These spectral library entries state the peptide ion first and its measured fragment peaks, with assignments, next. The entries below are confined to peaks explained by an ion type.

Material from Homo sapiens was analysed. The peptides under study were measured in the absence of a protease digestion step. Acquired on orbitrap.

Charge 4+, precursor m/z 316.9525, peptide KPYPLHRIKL
136.076 : 551 <imm. Y>
226.156 : 129 <b2>
371.209 : 107 <b3-H2O>
389.219 : 108 <b3>
529.383 : 143 <y4>
535.348 : 301 <HRIK internal>
666.444 : 1000 <y5>
745.484 : 162 <PLHRIK internal>
779.528 : 452 <y6>
876.575 : 342 <y7>
Conf.: 0.99

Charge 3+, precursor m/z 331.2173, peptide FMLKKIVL
120.081 : 1000 <imm. F>
132.102 : 126 <y1>
242.187 : 57 <LK internal>
251.122 : 108 <a2>
257.198 : 50 <KK internal>
279.117 : 36 <b2>
341.256 : 27 <KIV internal>
370.282 : 64 <LKK internal>
469.351 : 77 <KKIV internal>
472.353 : 32 <y4>
483.370 : 43 <LKKI internal>
600.445 : 77 <y5>
713.537 : 34 <y6>
844.570 : 30 <y7>
Conf.: 0.99

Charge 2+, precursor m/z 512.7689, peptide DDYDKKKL
132.102 : 115 <y1>
136.076 : 1000 <imm. Y>
203.067 : 260 <a2>
231.062 : 206 <b2>
243.171 : 44 <y2-NH3>
244.130 : 189 <DK internal>
251.103 : 188 <DY-CO internal>
257.198 : 305 <KK internal>
260.198 : 214 <y2>
279.098 : 102 <DY internal>
372.225 : 106 <DKK internal>
385.293 : 84 <KKK internal>
388.293 : 145 <y3>
394.125 : 52 <b3>
407.193 : 49 <YDK internal>
500.320 : 108 <DKKK internal>
509.153 : 45 <b4>
516.388 : 184 <y4>
535.289 : 95 <YDKK internal>
631.415 : 246 <y5>
765.342 : 70 <b6>
794.479 : 417 <y6>
875.427 : 59 <b7-H2O>
893.439 : 219 <b7>
909.500 : 190 <y7>
1024.530 : 298 <prec>
Conf.: 0.99

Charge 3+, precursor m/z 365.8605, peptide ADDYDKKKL
132.102 : 180 <y1>
136.076 : 1000 <imm. Y>
159.077 : 342 <a2>
187.072 : 117 <b2>
260.198 : 242 <y2>
388.293 : 184 <y3>
500.321 : 109 <DKKK internal>
516.388 : 153 <y4>
631.416 : 321 <y5>
794.477 : 471 <y6>
909.508 : 208 <y7>
1024.533 : 165 <y8>
Conf.: 0.99

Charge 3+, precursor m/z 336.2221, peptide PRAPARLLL
132.102 : 227 <y1>
254.161 : 564 <b2>
297.204 : 262 <a3>
325.199 : 548 <b3>
394.257 : 396 <a4>
422.252 : 160 <b4>
514.373 : 784 <y4>
682.463 : 1000 <y6>
762.473 : 277 <b7>
Conf.: 0.85

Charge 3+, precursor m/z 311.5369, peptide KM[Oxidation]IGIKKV
195.114 : 195 <b3 2+>
212.140 : 176 <b2-CH4SO>
246.182 : 753 <y2>
259.112 : 398 <b2-NH3>
276.139 : 231 <b2>
318.148 : 146 <M[Oxidation]IG internal>
372.196 : 193 <b3-NH3>
374.277 : 616 <y3>
429.217 : 386 <b4-NH3>
446.243 : 148 <b4>
544.384 : 1000 <y5>
657.467 : 368 <y6>
740.503 : 427 <y7-CH4SO>
Conf.: 0.99